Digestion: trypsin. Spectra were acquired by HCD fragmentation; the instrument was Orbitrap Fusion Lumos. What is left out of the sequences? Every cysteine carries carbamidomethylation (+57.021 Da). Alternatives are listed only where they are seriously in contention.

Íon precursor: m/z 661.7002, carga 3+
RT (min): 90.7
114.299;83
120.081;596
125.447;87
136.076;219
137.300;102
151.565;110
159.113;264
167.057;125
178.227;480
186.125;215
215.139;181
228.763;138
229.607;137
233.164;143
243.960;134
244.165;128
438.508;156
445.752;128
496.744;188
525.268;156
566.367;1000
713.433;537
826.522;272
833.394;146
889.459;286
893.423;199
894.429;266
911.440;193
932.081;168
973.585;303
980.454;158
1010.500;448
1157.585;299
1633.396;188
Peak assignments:
244.165: y2+
566.367: y5+
713.433: y6+
826.522: y7+
973.585: y8+
911.440: b9+
1010.500: b10+
1157.585: b11+
893.423: b9-H2O+
120.081: imm F
Suggested sequence: CPEPLGGLSVFIFPPKPK
Chance of being right: 90%
PTMs: only the fixed ones | Formula: C95H147N21O23S | Backbone bonds with an ion: 6 of 17 | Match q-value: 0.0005 | Precursor neutral mass: 1982.079 Da